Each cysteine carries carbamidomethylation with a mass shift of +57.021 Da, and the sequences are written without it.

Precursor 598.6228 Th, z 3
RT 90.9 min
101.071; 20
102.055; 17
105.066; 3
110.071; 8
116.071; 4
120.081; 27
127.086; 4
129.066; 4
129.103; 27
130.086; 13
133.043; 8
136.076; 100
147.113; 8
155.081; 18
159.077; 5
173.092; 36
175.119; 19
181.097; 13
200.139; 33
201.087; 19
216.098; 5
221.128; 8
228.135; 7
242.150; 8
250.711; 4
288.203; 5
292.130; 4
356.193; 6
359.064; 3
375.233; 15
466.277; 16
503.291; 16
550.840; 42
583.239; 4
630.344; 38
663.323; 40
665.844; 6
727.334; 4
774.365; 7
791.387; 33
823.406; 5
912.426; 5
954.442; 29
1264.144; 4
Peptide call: NLQAGDAGLYQCQSLR
Probability correct: 99%
Molecular formula: C74H120N24O26S | Precursor mass error: -3.4 ppm | Protein match: Triggering receptor expressed on myeloid cells 2 (Trem2, Q99NH8) | Residues: 99-114 | Species: Mus musculus | Residues the ladder does not order: N1-L2, A4-G8
Fragment matches:
immonium Q: 101.07
int(AG): 129.07
immonium C(cam): 133.04
immonium Y: 136.08
y1: 175.12
a2: 200.14
int(QS): 216.10
b2: 228.14
int(LQ): 242.15
y2: 288.20
int(YQ): 292.13
b3: 356.19
y3: 375.23
y4: 503.29
y5: 663.32
b8: 727.33
y6-NH3: 774.37
y6: 791.39
b9-NH3: 823.41
y7: 954.44

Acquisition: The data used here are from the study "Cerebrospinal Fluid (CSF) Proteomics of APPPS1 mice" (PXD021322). Derived from Mus musculus. Experimental condition: material: cerebrospinal fluid; time: adult. Cleavage enzyme: trypsin. Instrument: Q Exactive, HCD.